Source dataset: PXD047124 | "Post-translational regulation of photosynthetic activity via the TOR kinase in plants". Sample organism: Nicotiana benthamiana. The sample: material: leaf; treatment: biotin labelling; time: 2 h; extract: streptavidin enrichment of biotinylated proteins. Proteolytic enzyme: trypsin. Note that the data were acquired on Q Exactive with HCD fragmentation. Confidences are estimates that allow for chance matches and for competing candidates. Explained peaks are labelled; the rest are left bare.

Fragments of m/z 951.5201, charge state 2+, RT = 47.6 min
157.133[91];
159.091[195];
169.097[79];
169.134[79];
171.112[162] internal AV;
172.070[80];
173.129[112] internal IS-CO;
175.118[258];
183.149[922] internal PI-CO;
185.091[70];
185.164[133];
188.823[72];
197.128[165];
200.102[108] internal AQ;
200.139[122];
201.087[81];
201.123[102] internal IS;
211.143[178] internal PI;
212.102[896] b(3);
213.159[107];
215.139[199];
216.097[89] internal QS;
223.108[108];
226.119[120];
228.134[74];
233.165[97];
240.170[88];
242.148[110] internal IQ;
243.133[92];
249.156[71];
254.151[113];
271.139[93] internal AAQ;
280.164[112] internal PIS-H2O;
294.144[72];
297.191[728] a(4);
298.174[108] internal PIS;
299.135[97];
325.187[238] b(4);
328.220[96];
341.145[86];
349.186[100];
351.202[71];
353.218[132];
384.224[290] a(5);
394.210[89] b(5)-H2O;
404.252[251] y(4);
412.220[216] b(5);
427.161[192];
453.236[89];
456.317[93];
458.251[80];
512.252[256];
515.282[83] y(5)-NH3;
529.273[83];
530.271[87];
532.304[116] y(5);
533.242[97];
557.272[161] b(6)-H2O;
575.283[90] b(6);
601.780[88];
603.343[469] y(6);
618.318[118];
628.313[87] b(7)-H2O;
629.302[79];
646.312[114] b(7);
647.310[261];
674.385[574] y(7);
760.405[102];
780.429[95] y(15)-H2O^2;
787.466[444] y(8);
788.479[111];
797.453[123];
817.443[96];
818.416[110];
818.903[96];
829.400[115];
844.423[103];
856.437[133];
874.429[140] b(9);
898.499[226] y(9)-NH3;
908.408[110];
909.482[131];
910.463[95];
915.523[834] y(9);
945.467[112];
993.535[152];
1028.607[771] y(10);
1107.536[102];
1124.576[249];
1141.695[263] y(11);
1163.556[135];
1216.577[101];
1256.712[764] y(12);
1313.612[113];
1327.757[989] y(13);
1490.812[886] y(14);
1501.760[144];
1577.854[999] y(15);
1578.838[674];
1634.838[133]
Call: GGPISYADLIQLAAQSAVK
Est. probability: 99%
Alternative assignments: n/a
Calculated monoisotopic mass: 1901.0258 Da; Share of listed intensity explained: 62%; Neutral mass: 1901.026 Da; Order not shown by the fragments: G1-P3, S16-K19